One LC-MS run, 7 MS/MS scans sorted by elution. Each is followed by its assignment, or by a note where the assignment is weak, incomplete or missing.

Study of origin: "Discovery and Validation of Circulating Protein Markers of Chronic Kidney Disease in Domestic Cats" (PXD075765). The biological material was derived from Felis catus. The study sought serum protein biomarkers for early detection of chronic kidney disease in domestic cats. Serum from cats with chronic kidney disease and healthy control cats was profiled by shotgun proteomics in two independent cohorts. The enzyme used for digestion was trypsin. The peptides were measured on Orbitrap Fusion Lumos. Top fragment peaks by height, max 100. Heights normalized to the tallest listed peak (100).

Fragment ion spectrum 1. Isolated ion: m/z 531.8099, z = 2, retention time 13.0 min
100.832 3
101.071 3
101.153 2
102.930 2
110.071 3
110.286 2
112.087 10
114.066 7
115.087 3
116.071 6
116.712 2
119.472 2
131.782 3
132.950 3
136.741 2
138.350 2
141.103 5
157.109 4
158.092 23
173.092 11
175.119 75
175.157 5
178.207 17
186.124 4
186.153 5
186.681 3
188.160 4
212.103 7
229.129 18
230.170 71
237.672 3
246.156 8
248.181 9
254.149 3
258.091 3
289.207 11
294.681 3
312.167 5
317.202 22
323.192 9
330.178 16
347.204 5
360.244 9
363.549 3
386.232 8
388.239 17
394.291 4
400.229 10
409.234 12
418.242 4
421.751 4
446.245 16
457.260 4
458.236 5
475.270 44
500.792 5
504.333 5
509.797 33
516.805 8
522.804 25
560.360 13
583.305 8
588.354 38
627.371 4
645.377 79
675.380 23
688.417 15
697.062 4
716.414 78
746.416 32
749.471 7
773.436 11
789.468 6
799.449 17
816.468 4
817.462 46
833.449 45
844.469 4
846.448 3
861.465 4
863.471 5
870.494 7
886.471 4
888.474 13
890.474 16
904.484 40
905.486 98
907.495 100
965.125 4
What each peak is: b5 at 645.38, b6 at 716.41, y1 at 175.12, intact tag at 230.17, b7 at 817.46, b3 at 475.27, b4 at 588.35, y8 at 746.42, precursor-18^2 at 522.80, y1-17 at 158.09, y7 at 675.38, b1 at 317.20, y2-17 at 229.13, b7-18 at 799.45, b2 at 388.24, y3-17 at 330.18, a6 at 688.42, a4 at 560.36, a1 at 289.21, internal AT at 173.09, y4-18 at 400.23, R-17 immonium at 112.09, a2 at 360.24, y2 at 246.16, b8-18 at 870.49, a7 at 789.47, y5-17 at 458.24, y3 at 347.20, b5-18 at 627.37, b3-18 at 457.26, y4 at 418.24, y1-18 at 157.11
Rank 1: [+229.1629]-SASLGATAR [0.99]
Monoisotopic mass: 1061.6032 Da; Residues the ladder does not order: none

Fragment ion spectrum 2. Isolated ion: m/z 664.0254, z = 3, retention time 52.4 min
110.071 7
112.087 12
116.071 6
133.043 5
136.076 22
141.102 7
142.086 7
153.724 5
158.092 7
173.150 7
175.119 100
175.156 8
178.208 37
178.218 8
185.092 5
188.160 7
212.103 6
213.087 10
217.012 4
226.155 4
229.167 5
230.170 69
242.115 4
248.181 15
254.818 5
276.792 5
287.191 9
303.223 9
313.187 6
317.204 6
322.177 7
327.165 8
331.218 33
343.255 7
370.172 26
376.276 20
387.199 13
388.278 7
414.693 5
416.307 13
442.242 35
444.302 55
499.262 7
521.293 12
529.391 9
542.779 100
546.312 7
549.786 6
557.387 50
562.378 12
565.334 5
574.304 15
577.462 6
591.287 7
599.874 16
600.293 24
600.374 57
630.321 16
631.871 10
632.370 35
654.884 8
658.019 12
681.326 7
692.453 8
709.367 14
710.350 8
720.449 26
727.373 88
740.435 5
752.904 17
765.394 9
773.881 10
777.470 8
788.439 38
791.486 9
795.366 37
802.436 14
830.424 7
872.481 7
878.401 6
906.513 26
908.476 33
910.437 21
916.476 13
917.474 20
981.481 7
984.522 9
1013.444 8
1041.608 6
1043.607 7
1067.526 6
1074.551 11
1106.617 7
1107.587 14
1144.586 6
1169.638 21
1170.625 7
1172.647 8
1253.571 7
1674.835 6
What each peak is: y1 at 175.12, y7 at 727.37, intact tag at 230.17, b2 at 444.30, b3 at 557.39, y8^2 at 442.24, b15^2 at 908.48, b1 at 331.22, b4 at 720.45, y3-17 at 370.17, Y immonium at 136.08, b12^2 at 752.90, y6 at 630.32, b8 at 1107.59, b13^2 at 802.44, y7-18 at 709.37, a2 at 416.31, y3 at 387.20, precursor-18^3 at 658.02, R-17 immonium at 112.09, y14^2 at 773.88, internal PD at 213.09, a3 at 529.39, a1 at 303.22, a4 at 692.45, y7-17 at 710.35, y9-17 at 981.48, y15^2 at 830.42, y1-17 at 158.09, internal PS at 185.09, internal PSG at 242.12
Rank 1: [+229.1629]-TIIYSNAN[+0.9840]RPSGVPDR [0.95]
Monoisotopic mass: 1989.0482 Da; Residues the ladder does not order: S5-N8, S11-G12, P14-D15

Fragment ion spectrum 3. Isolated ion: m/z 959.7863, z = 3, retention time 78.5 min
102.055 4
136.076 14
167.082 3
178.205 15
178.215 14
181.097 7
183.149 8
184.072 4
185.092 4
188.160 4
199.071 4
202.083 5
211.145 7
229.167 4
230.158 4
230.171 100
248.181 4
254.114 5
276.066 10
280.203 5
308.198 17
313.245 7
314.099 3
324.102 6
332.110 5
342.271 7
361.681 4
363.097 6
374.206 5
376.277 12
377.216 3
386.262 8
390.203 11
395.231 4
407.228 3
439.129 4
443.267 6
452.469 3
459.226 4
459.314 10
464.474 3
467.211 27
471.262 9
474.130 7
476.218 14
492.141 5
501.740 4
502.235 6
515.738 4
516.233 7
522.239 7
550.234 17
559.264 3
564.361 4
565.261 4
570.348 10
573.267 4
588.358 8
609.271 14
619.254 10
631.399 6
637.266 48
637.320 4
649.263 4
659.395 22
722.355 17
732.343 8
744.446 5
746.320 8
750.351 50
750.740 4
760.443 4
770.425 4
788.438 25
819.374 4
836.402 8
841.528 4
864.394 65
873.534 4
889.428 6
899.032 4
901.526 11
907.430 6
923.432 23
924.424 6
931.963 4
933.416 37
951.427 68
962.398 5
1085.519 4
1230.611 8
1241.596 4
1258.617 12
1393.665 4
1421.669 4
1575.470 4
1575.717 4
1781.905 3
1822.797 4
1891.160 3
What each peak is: intact tag at 230.17, b6 at 951.43, b5 at 864.39, b4 at 750.35, b3 at 637.27, b6-18 at 933.42, y5-64 at 788.44, a6 at 923.43, y4-64 at 659.40, a4 at 722.36, internal PPL at 308.20, b2 at 550.23, a3 at 609.27, Y immonium at 136.08, y1 at 376.28, b9 at 1258.62, y6-64 at 901.53, b1 at 390.20, b3-18 at 619.25, y2-64 at 459.31, internal PPLY at 471.26, y3-64 at 588.36, internal PPLYC[+57.0215]D at 746.32, b4-18 at 732.34, a5 at 836.40, a2 at 522.24, internal C[+57.0215]DS at 363.10, internal DSE at 332.11, internal PLY at 374.21, internal C[+57.0215]DSE at 492.14, internal PLYC[+57.0215]D at 649.26, b10 at 1421.67, internal YC[+57.0215]D at 439.13, b9-17 at 1241.60, E immonium at 102.06, internal SPPL at 395.23, internal DSE-18 at 314.10
Rank 1: [+229.1629]-C[+57.0215]C[+57.0215]SINSPPLYC[+57.0215]DSEIEAEM[+15.9949]K[+229.1629] [0.80] / something unlisted [0.20]

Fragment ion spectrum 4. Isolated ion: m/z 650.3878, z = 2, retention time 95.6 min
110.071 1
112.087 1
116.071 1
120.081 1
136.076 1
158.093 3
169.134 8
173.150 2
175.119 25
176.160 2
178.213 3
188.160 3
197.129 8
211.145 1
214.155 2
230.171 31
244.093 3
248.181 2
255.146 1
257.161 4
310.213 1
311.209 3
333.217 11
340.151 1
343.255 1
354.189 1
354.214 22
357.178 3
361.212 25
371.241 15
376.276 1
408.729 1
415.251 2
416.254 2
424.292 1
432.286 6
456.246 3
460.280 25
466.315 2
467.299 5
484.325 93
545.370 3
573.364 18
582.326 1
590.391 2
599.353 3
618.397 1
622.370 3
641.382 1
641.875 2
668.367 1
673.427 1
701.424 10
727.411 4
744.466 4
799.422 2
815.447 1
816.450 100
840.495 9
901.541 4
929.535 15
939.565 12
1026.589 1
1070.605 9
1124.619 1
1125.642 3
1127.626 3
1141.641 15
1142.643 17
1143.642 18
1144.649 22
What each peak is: b5 at 816.45, y4 at 484.33, intact tag at 230.17, b2 at 460.28, b1 at 361.21, y1 at 175.12, y3-17 at 354.21, b3 at 573.36, y3 at 371.24, b6 at 929.54, y8 at 939.57, a1 at 333.22, b4 at 701.42, y7 at 840.50, internal PV-28 at 169.13, internal PV at 197.13, a2 at 432.29, y4-17 at 467.30, y6 at 727.41, a6 at 901.54, y2-17 at 257.16, internal QD at 244.09, internal LQD at 357.18, y5 at 599.35, a3 at 545.37, y1-17 at 158.09, internal VLQD at 456.25, b5-17 at 799.42, y4-18 at 466.32, precursor-17^2 at 641.88, a4 at 673.43, b7 at 1026.59, y5-17 at 582.33, R-17 immonium at 112.09, internal IP at 211.15, internal IPV at 310.21, precursor-18^2 at 641.38
Rank 1: [+229.1629]-MVLQDIPVR [0.99]
Monoisotopic mass: 1298.7583 Da; Residues the ladder does not order: none

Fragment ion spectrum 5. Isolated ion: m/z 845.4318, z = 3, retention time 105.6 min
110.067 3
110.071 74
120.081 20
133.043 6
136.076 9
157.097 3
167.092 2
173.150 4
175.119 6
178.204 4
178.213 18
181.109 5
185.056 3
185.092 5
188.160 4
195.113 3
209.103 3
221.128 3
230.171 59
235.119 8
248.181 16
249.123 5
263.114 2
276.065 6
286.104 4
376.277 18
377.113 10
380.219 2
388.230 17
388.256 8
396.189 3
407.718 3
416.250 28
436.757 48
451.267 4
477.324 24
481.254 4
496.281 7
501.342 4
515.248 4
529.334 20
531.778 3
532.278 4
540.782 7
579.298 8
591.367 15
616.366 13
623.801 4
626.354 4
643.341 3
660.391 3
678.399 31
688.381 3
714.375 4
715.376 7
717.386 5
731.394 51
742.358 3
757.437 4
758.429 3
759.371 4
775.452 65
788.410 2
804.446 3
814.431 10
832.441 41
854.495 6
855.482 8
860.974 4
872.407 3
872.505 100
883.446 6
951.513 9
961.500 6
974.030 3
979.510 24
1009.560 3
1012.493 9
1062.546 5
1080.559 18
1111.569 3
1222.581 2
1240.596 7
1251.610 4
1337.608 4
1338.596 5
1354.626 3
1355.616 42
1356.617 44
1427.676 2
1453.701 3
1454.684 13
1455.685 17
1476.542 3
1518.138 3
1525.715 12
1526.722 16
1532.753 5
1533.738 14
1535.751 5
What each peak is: y6 at 872.51, H immonium at 110.07, y5 at 775.45, intact tag at 230.17, b4 at 731.39, y6^2 at 436.76, b9 iso1 at 1356.62, b9 at 1355.62, b5 at 832.44, y4 at 678.40, b1 at 416.25, b6 at 979.51, y2 at 477.32, F immonium at 120.08, b2 at 529.33, y1 at 376.28, b7 at 1080.56, y5^2 at 388.23, b10 iso1 at 1455.69, b11 iso1 at 1526.72, y3 at 591.37, b3 at 616.37, b10 at 1454.68, b11 at 1525.72, b5-18 at 814.43, internal TC[+57.0215]N[+0.9840] at 377.11, a6 at 951.51, internal HP at 235.12, a1 at 388.26, y6-17 at 855.48, b8 at 1240.60, y7-18^2 at 496.28, internal C[+57.0215]N[+0.9840] at 276.07, b6-18 at 961.50, C(cam) immonium at 133.04, y6-18 at 854.50, b7-18 at 1062.55, internal TF at 249.12, b9-17 at 1338.60, internal PS at 185.09, internal AH-28 at 181.11, b9-18 at 1337.61, y5-18 at 757.44, a2 at 501.34, y5-17 at 758.43, y7 at 1009.56, internal PP at 195.11, a5 at 804.45, internal PPSN at 396.19, internal AH at 209.10, y4-18 at 660.39, internal PS-28 at 157.10, internal TF-28 at 221.13, b8-18 at 1222.58
Rank 1: [+229.1629]-WLSDTFTC[+57.0215]N[+0.9840]VAHPPSNTK[+229.1629] [0.95]
Monoisotopic mass: 2533.2677 Da; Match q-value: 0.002; Residues the ladder does not order: none

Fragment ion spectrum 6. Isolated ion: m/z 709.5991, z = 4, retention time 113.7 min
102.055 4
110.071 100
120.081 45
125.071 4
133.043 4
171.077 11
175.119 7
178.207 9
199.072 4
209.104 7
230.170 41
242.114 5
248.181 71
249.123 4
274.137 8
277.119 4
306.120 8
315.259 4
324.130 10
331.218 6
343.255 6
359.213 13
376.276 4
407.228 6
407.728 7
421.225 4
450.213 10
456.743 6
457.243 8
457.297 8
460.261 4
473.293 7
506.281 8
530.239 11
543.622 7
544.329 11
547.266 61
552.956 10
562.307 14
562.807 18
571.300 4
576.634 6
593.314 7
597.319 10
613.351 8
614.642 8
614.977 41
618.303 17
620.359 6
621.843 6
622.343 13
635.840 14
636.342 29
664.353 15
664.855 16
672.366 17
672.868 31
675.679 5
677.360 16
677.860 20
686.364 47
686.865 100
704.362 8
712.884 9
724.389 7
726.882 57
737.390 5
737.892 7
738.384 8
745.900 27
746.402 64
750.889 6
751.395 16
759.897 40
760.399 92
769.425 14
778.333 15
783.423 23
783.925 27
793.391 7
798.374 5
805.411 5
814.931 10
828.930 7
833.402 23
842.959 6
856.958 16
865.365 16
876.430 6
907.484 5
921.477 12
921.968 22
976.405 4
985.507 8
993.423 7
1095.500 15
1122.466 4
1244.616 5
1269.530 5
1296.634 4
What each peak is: y5 at 547.27, b8^2 at 726.88, F immonium at 120.08, intact tag at 230.17, b9^2 iso1 at 783.93, b5 at 833.40, b9^2 at 783.42, y6 at 618.30, b10^2 at 856.96, y8 at 865.37, y7 at 778.33, b7 at 1095.50, b11^2 at 921.48, y5-17 at 530.24, b3 at 544.33, y4 at 450.21, b2 at 457.30, b12^2 at 985.51, b4 at 704.36, y5^2 at 274.14, y9 at 993.42, y1 at 175.12, internal FDK[+229.1629] at 620.36, b1 at 343.26, y11 at 1269.53, internal PGS at 242.11, a5 at 805.41, E immonium at 102.06, C(cam) immonium at 133.04, a1 at 315.26, y10 at 1122.47, y9-17 at 976.41
Rank 1: [+229.1629]-INSC[+57.0215]EFDK[+229.1629]IFEQSC[+57.0215]APGSMR as its M+1 isotope [0.99]
Monoisotopic mass: 2833.3603 Da; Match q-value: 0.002; Residues the ladder does not order: F6-D7, G17-M19

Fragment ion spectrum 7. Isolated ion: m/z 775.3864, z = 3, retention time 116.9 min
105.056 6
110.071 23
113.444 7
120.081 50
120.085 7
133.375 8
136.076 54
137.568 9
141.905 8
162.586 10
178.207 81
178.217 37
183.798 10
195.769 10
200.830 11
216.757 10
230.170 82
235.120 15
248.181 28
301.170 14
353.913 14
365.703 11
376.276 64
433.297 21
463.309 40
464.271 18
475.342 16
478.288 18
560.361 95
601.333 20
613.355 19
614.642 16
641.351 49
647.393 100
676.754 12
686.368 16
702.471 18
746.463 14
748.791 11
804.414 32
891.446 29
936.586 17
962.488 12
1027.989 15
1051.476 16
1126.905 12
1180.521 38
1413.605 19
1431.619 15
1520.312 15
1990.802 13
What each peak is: y4 at 647.39, y3 at 560.36, intact tag at 230.17, y1 at 376.28, Y immonium at 136.08, F immonium at 120.08, b3 at 641.35, y2 at 463.31, b7 at 1180.52, b4 at 804.41, b5 at 891.45, a3 at 613.36, b2 at 478.29, b6 at 1051.48, y5 at 746.46
Rank 1: [+229.1629]-TFYYSC[+57.0215]EYSFVSPSK[+229.1629] as its M+1 isotope [0.99]
Monoisotopic mass: 2322.1284 Da; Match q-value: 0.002; Residues the ladder does not order: T1-F2, Y8-F10